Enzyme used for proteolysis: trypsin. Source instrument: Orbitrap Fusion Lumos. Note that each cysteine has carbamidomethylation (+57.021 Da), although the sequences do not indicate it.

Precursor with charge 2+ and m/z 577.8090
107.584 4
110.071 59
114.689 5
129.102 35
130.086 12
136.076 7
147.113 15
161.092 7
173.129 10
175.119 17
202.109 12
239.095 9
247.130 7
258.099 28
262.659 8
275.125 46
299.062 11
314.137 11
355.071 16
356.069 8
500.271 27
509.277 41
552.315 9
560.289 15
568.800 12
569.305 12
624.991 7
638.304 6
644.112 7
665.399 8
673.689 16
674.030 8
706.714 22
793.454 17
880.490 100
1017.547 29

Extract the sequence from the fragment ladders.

The precursor is at m/z 577.8090, its charge is 2+, and its neutral mass is 1153.603 Da.

y ions read from the C-terminal end; the starting point is water plus a proton (19.018):
y1 175.119: +156.101 = R
y? 552.315: +377.196 = a gap, not read here
y? 665.399: +113.084 = L/I
y? 793.454: +128.055 = Q
y? 880.490: +87.036 = S
y? 1017.547: +137.057 = H
Remainder from the last y ion to MH+: 137.06 = H

Partial sequence: HHSQL[gap 377.196]R. Any L could be I.

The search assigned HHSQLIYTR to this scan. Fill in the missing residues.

377.196 = IYT (calculated 377.195)
Calculated mass 1153.599 Da; observed 1153.603 Da.

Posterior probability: 99%
Fragment annotation: 880.490 = y(7); 110.071 = imm(H); 275.125 = b(2); 509.277 = y(8)++; 1017.547 = y(8); 500.271 = y(8)-H2O++; 793.454 = y(6); 175.119 = y(1); 569.305 = p-H2O++ isotope; 568.800 = p-H2O++; 552.315 = y(4); 665.399 = y(5); 247.130 = a(2); 136.076 = imm(Y)